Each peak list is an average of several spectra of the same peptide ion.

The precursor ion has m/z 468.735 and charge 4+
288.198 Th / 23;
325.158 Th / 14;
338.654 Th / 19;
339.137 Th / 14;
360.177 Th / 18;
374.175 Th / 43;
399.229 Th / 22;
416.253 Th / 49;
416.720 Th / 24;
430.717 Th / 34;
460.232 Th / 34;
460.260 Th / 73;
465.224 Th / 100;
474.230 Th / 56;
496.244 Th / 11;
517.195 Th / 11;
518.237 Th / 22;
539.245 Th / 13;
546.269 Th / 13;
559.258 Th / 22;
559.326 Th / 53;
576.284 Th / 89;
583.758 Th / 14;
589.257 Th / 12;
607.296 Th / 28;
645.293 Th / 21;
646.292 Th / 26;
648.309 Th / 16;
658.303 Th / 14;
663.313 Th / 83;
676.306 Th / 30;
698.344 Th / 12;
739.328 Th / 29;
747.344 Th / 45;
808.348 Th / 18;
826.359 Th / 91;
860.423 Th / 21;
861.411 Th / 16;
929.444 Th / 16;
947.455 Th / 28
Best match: SGGHISHALSVYSC[Carbamidomethyl]QLR
Confidence: very high
Calculated mass: 1870.9108 Da
Cleavages seen: 11 of 16
Protein: Methionine S-methyltransferase (MMT1, Q8W519)
Residues: 356-372
Protein's organism: Zea mays
Order not fixed by the main ion series: S1-H4, I5-S6, L16-R17
Fragment assignments: 465.224 -> b10-H2O^2, 826.359 -> y6, 576.284 -> y4, 663.313 -> y5, 474.230 -> b10^2, 416.253 -> y3, 747.344 -> b8, 374.175 -> b8^2, 430.717 -> b9^2, 676.306 -> b7, 947.455 -> b10, 646.292 -> y5-NH3, 288.198 -> y2, 399.229 -> y3-NH3, 559.258 -> y4-NH3, 645.293 -> y5-H2O, 860.423 -> b9, 338.654 -> b7^2, 929.444 -> b10-H2O, 648.309 -> a7, 339.137 -> b4, 658.303 -> b7-H2O, 539.245 -> b6

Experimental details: Organism(s): Zea mays. The fragments were produced by CID.